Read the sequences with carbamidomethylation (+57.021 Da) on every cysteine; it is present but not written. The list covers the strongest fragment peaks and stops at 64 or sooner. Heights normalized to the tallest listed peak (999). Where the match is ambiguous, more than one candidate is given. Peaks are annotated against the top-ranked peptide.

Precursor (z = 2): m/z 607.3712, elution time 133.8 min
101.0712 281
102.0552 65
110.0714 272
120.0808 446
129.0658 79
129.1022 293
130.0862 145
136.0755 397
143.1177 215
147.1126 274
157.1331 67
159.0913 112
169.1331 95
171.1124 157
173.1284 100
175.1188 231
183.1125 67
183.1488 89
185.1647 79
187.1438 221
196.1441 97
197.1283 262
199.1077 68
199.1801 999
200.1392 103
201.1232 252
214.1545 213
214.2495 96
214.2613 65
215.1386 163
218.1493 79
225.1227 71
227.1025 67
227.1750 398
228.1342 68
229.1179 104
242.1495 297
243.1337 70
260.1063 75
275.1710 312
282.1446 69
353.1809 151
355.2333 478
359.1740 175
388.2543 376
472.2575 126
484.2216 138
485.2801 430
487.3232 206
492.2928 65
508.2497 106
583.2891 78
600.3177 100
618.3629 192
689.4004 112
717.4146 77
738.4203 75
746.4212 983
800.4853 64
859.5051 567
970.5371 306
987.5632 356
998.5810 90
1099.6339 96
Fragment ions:
* 147.11 = y1
* 218.15 = y2
* 275.17 = y3
* 388.25 = y4
* 487.32 = y5
* 618.36 = y6
* 689.40 = y7
* 746.42 = y8
* 859.51 = y9
* 987.56 = y10
* 227.18 = b2
* 355.23 = b3
* 129.10 = y1-H2O
* 130.09 = y1-NH3
* 200.14 = y2-H2O
* 201.12 = y2-NH3
* 970.54 = y10-NH3
* 199.18 = a2
* 129.07 = int. GA
* 143.12 = int. IG-CO
* 171.11 = int. IG
* 214.15 = int. IQ-CO
* 242.15 = int. IQ
* 260.11 = int. GAM
* 359.17 = int. GAMV
* 101.07 = immonium Q
First choice: IIQIGAMVIGAK
ID confidence: firm, 99%
Formula: C55H100N14O14S | Monoisotopic mass: 1212.7264 Da | Precursor mass error: +1.2 ppm | Bond coverage: 10 of 11 | Observed mass: 1212.728 Da | Order not shown by the fragments: none

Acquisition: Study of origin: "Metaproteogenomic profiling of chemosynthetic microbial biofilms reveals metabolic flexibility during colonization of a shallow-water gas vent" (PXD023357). Experimental condition: organism: microbial mat metagenome (Epsilon- and Gammaproteobacteria); material: filamentous microbial biofilm; setting: shallow-water marine gas vent, about 3 m depth; extract: total protein, Laemmli buffer and urea, in-gel trypsin digest; method: label-free nanoLC-MS/MS, C18, Q Exactive HF, data-dependent acquisition. The digestion used trypsin.